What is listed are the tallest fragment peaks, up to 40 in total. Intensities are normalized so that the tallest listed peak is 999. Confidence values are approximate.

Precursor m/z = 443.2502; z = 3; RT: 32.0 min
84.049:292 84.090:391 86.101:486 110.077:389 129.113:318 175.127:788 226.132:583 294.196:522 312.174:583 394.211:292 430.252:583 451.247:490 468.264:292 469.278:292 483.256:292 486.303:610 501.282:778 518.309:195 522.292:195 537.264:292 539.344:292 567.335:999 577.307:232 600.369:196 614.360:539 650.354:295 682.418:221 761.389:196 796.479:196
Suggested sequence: KNPQVM[Oxidation]IATPGR
Assignment confidence: 90%
Not ruled out: nothing close
PTMs: oxidation on M6; Molecular formula: C56H98N18O17S; Explained intensity: 33%; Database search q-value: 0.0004; Protein: DEAD-box ATP-dependent RNA helicase RhpA (rhpA, O25029); Protein positions: 136-147; Protein's organism: Helicobacter pylori; Observed mass: 1326.729 Da
Explained peaks: 129.113 = imm R, 312.174 = y3-NH3+, 468.264 = b4+, 501.282 = y5+, 567.335 = b5+, 577.307 = b11++, 614.360 = y6+, 761.389 = y7+

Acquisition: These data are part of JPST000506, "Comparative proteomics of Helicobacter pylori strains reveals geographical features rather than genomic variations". The peptides result from digestion with trypsin.